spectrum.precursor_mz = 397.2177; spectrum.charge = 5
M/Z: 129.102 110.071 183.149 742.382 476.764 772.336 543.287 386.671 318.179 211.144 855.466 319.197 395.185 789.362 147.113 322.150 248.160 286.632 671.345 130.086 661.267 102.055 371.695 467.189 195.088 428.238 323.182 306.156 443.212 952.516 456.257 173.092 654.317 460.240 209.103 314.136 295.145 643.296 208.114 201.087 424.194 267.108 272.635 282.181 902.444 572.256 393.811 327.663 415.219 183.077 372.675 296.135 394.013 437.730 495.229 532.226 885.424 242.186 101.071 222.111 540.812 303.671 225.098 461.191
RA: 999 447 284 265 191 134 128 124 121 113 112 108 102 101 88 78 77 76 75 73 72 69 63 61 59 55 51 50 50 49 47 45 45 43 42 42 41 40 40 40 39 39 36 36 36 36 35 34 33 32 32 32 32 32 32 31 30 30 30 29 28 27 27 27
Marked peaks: 147.11 is y1 | 248.16 is y2 | 319.20 is y3 | 456.26 is y4 | 543.29 is y5 | 671.35 is y6 | 742.38 is y7 | 371.70 is y7 2+ | 855.47 is y8 | 428.24 is y8 2+ | 952.52 is y9 | 476.76 is y9 2+ | 318.18 is y9 3+ | 540.81 is y10 2+ | 323.18 is b3 | 460.24 is b4 | 295.15 is b5 2+ | 789.36 is b7 | 395.19 is b7 2+ | 902.44 is b8 | 129.10 is y1-H2O | 130.09 is y1-NH3 | 654.32 is y6-NH3 | 327.66 is y6-NH3 2+ | 306.16 is b3-NH3 | 443.21 is b4-NH3 | 222.11 is b4-NH3 2+ | 572.26 is b5-NH3 | 286.63 is b5-NH3 2+ | 643.30 is b6-NH3 | 322.15 is b6-NH3 2+ | 772.34 is b7-NH3 | 386.67 is b7-NH3 2+ | 885.42 is b8-NH3 | 393.81 is parent-NH3 5+ | 173.09 is AT internal | 183.08 is EA-H2O internal | 183.15 is PL-CO internal | 195.09 is GH internal | 201.09 is EA internal | 209.10 is HA internal | 211.14 is PL internal | 225.10 is SH internal | 242.19 is IK internal | 267.11 is HE internal | 282.18 is PLA internal | 296.14 is SHA internal | 424.19 is AQSH internal | 461.19 is GHHE internal | 467.19 is HEAE internal | 101.07 is immonium Q | 102.06 is immonium E | 110.07 is immonium H | 394.01 is parent-NH3 5+ 13C
Suggested sequence: KGHHEAEIKPLAQSHATK 0.55 / KGHHEAELKPLAQSHATK 0.45
Mass alone cannot separate the I and L versions.
Measured neutral mass: 1981.052 Da

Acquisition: Sample from Homo sapiens. Conditions of this sample: material: right atrium biopsy; clinical group: mitral valve regurgitation; fraction: 2. The proteins were cleaved with trypsin. Acquired on Q Exactive with HCD.